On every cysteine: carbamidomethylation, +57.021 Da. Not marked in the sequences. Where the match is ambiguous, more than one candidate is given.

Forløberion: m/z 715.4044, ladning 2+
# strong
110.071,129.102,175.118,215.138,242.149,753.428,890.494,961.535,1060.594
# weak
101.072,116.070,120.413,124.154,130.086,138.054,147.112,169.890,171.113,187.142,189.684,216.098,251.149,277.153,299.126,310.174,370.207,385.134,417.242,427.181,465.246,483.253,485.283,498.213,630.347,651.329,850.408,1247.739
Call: VAAQVAHSALGLHR (confident)
Calculated mass: 1428.7950 Da
Precursor error: -0.5 ppm
Backbone bonds with an ion: 7 of 13
Organism: Mytilus edulis
Residues whose order the peaks leave open: V1-A2, S8-H13
Marked peaks: immonium Q (101.072); immonium H (110.071); b2 (171.113); y1 (175.118); b3 (242.149); int. LH (251.149); b4 (370.207); y12++ (630.347); y7 (753.428); y8 (890.494); y9 (961.535); y10 (1060.594)

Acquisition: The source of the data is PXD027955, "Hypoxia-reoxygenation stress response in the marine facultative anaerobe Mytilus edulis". Source species: Mytilus edulis. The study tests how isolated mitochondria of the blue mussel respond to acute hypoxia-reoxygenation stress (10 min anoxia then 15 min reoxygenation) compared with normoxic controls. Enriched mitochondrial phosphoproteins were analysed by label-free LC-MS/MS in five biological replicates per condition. The enzyme used for digestion was trypsin. The spectra were recorded on Q Exactive.